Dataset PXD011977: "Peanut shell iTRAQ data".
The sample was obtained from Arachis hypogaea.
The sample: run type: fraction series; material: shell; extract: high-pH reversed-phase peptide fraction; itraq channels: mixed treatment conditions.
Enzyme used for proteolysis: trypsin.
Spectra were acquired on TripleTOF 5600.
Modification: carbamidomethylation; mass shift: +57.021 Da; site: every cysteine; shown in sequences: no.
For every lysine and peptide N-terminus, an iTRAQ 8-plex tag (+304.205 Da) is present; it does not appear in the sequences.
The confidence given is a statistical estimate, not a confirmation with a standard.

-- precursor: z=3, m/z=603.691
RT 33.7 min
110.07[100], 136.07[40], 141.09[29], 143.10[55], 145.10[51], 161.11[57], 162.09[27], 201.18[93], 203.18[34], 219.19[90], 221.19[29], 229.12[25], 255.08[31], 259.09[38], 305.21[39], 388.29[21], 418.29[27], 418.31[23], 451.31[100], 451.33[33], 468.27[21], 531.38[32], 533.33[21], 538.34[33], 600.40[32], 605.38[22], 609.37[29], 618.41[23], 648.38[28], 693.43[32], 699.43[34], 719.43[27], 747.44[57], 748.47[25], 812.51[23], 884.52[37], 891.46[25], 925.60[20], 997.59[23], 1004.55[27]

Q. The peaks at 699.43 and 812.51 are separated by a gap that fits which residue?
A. The distance between the peaks is 113.08, which fits the residue mass of leucine or isoleucine (L/I), 113.08.

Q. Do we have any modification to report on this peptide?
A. Modifications to report: none.

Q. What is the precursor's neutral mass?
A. 1808.051 Da, where the mass equals 3 times (m/z − 1.00728).

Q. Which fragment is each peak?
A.
110.07,imm H
451.31,y1
747.44,b4
305.21,whole tag
884.52,b5
699.43,y3
531.38,b2
600.40,b3-H2O
418.29,b1
812.51,y4
618.41,b3
997.59,b6
925.60,y5

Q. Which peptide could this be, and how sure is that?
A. IISEHLLTFK [confident, 99%]

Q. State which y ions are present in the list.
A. y1, y3, y4 and y5.

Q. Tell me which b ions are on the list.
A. b1, b2, b3, b4, b5 and b6.